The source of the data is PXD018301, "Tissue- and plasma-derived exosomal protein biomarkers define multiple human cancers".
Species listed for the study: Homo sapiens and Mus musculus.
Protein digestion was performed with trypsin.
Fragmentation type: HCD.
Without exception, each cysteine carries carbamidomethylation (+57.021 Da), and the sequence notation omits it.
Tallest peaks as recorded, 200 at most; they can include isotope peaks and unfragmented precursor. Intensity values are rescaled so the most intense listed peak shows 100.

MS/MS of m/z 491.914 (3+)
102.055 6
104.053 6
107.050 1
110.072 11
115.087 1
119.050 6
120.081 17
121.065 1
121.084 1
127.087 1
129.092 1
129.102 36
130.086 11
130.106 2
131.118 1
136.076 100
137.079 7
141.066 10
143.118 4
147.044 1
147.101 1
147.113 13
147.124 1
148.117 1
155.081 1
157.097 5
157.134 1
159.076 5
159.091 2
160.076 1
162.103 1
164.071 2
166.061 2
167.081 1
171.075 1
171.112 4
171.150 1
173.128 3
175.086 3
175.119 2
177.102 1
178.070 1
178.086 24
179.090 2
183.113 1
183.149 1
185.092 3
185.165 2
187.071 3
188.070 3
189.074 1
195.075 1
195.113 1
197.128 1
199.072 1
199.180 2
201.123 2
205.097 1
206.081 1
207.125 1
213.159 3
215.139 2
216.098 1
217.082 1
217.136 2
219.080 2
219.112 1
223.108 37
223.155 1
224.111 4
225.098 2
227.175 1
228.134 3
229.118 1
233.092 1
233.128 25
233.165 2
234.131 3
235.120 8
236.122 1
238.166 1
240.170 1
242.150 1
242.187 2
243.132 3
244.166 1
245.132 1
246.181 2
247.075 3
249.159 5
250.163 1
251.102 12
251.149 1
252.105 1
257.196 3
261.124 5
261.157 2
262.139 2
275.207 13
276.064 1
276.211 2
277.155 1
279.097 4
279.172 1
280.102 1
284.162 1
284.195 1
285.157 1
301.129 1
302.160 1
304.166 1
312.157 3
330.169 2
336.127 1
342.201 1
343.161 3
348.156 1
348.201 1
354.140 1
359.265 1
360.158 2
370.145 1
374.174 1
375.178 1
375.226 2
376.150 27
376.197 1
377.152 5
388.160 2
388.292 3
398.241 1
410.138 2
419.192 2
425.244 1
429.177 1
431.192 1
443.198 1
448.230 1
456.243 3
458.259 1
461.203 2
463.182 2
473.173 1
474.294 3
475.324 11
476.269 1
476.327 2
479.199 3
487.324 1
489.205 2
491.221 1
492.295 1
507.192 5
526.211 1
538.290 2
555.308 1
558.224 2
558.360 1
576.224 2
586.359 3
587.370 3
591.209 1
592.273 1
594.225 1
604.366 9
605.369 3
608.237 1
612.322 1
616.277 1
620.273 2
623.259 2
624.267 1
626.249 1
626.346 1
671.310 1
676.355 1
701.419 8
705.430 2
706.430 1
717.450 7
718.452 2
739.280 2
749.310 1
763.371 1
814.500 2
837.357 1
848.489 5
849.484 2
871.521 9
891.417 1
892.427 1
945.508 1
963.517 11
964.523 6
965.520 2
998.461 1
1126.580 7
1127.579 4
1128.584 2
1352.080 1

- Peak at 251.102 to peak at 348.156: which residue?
  Subtraction gives 97.054, which matches the residue mass of proline (P) (97.053).

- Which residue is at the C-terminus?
  Lysine [K].

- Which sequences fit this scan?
  1. YSPYDMLESIKK [confident, 99%]

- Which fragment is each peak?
  imm E = 102.055, imm M = 104.053, y1-H2O = 129.102, y1-NH3 = 130.086, y1-H2O+i = 130.106, imm Y = 136.076, imm Y+i = 137.079, y1 = 147.113, y1+i = 148.117, SP-CO internal = 157.097, SP-H2O internal = 167.081, SI-CO internal = 173.128, SI-H2O internal = 183.113, SP internal = 185.092, ES-H2O internal = 199.072, SI internal = 201.123, LE-CO internal = 215.139, ES internal = 217.082, ML-CO internal = 217.136, DM-CO internal = 219.080, a2 = 223.108, a2+i = 224.111, b2-H2O = 233.092, PY-CO internal = 233.128, PY-CO internal+i = 234.131, y4^2 = 238.166, IK internal = 242.187, LE internal = 243.132, ML internal = 245.132, DM internal = 247.075, b2 = 251.102, b2+i = 252.105, y2-H2O = 257.196, PY internal = 261.124, y2 = 275.207, y2+i = 276.211, YD internal = 279.097, YD internal+i = 280.102, b3 = 348.156, DML internal = 360.158, MLE internal = 374.174, PYD internal = 376.150, y9^3 = 376.197, PYD internal+i = 377.152, y3 = 388.292, YDM internal = 410.138, ESIK internal = 458.259, MLES internal = 461.203, SPYD internal = 463.182, y4 = 475.324, y4+i = 476.327, DMLE internal = 489.205, PYDM internal = 507.192, y5-H2O = 586.359, y5 = 604.366, y5+i = 605.369, b5-H2O = 608.237, y10^2 = 612.322, PYDML internal = 620.273, b5 = 626.249, y6 = 717.450, y6+i = 718.452, b6-H2O = 739.280, y7 = 848.489, y8-H2O = 945.508, y8 = 963.517, y8+i = 964.523, y8+2i = 965.520, y9 = 1126.580, y9+i = 1127.579, y9+2i = 1128.584